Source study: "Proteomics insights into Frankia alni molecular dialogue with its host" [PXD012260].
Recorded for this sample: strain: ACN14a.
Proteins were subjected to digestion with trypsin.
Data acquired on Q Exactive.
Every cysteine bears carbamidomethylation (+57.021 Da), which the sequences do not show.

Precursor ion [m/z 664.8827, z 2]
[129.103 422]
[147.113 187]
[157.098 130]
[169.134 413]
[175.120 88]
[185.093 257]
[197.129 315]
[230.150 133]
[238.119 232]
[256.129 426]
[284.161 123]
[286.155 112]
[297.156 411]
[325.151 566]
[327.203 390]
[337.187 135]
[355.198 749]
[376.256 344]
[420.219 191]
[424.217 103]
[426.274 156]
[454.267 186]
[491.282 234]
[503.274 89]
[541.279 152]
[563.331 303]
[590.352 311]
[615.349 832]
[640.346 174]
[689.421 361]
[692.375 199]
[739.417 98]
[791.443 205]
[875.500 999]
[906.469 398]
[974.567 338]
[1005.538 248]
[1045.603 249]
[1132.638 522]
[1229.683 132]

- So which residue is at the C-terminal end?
  K (lysine).

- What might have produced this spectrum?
  * VPSAVWVVDTKK (99%)

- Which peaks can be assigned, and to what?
  - 129.103: y1-H2O
- 147.113: y1
- 157.098: int. PS-CO
- 169.134: a2
- 185.093: int. PS
- 197.129: b2
- 230.150: int. TK
- 238.119: int. PSA-H2O
- 256.129: int. PSA
- 284.161: b3
- 286.155: int. VW
- 327.203: a4
- 337.187: b4-H2O
- 355.198: b4
- 376.256: y3
- 426.274: a5
- 454.267: b5
- 491.282: y4
- 541.279: int. PSAVW
- 590.352: y5
- 615.349: y11++
- 640.346: b6
- 689.421: y6
- 739.417: b7
- 875.500: y7
- 974.567: y8
- 1045.603: y9
- 1132.638: y10
- 1229.683: y11

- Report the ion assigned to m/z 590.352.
  The signal at m/z 590.352 corresponds to y5, namely the last 5 residues (VDTKK), charge 1+.

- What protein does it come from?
  Small ribosomal subunit protein uS2 (rpsB, Q0RDQ4), residues 157 to 168.

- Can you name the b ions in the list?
  b2, b3, b4, b5, b6 and b7.